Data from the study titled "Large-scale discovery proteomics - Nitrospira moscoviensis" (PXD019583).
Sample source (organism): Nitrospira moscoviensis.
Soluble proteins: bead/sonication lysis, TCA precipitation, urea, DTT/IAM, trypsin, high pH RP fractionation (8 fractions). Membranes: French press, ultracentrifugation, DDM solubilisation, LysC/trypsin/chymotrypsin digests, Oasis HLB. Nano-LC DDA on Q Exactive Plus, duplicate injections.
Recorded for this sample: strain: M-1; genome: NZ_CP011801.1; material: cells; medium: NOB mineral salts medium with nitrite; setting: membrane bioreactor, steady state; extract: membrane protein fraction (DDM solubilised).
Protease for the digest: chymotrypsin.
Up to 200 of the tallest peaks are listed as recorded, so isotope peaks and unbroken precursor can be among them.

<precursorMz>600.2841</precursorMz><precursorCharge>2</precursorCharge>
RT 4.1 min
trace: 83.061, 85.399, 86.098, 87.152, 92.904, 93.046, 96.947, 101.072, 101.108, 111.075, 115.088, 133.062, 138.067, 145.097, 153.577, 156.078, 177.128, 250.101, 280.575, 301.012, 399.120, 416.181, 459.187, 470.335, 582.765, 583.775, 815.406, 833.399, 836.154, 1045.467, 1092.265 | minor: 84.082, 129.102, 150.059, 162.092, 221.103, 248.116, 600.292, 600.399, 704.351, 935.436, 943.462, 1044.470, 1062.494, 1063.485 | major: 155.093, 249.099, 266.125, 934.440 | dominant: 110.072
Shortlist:
1) HQTENARAAAM	99%
Calculated monoisotopic mass: 1198.5513 Da; Mass error: +2.0 ppm; Share of listed intensity explained: 55%; Protein: Putative Nitrite oxidoreductase, alpha subunit (NITMOv2_4538, A0A0K2GJY5); Residues: 535-545; Organism: Nitrospira moscoviensis; Neutral mass: 1198.554 Da; Specificity: one end was not made by the enzyme; Order taken from the database: N5-A10
Ion assignments:
101.072: immonium Q
110.072: immonium H
111.075: immonium H 13C
150.059: y1
248.116: b2-H2O
249.099: b2-NH3
250.101: b2-NH3 13C
266.125: b2
416.181: int TENA
704.351: y7
833.399: y8
934.440: y9
935.436: y9 13C
1062.494: y10